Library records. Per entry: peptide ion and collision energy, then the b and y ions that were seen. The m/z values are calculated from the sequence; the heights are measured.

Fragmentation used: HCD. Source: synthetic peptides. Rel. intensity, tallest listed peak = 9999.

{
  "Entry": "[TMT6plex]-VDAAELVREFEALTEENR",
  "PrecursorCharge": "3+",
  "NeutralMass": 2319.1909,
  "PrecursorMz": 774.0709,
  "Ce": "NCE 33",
  "mz_array": [175.119, 289.162, 329.239, 418.204, 444.266, 515.303, 542.322, 547.247, 586.340, 606.843, 648.295, 697.339, 715.382, 744.898, 761.379, 780.417, 803.415, 828.466, 832.416, 836.959, 887.483, 903.455, 927.535, 938.974, 952.004, 961.458, 996.487, 1016.525, 1073.547, 1108.527, 1237.570],
  "intensity_array": [2500, 9999, 1600, 3000, 4599, 500, 2099, 500, 1100, 2400, 1899, 600, 5297, 5297, 1600, 3401, 7001, 3000, 4199, 3000, 2400, 600, 1100, 5297, 4399, 1200, 3100, 7797, 2199, 1200, 1300],
  "ion": ["y1", "y2", "b1", "y3", "b2", "b3", "b8(2+)", "y4", "b4", "b9(2+)", "y5", "y11(2+)", "b5", "b11(2+)", "y6", "b12(2+)", "y13(2+)", "b6", "y7", "b13(2+)", "b14(2+)", "y15(2+)", "b7", "y16(2+)", "b15(2+)", "y8", "y17(2+)", "b16(2+)", "b17(2+)", "y9", "y10"]
}

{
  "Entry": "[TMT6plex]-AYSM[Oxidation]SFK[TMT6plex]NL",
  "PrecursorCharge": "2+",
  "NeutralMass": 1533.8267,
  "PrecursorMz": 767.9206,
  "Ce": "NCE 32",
  "mz_array": [301.207, 464.271, 551.303, 603.403, 645.352, 702.373, 750.471, 837.503],
  "intensity_array": [9999, 6000, 3999, 1999, 3999, 3999, 3999, 3999],
  "ion": ["b1", "b2", "b3", "y3", "b7(2+)", "b8(2+)", "y4", "y5"]
}

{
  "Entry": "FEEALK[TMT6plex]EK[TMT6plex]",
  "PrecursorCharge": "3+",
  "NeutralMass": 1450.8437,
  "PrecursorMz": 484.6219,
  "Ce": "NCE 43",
  "mz_array": [277.118, 376.276, 406.161, 431.792, 488.334, 505.318, 523.852, 588.374, 652.895, 862.576],
  "intensity_array": [8100, 9999, 1500, 8798, 5097, 7797, 7299, 8197, 2300, 400],
  "ion": ["b2", "y1", "b3", "y3(2+)", "y4(2+)", "y2", "y5(2+)", "y6(2+)", "y7(2+)", "y3"]
}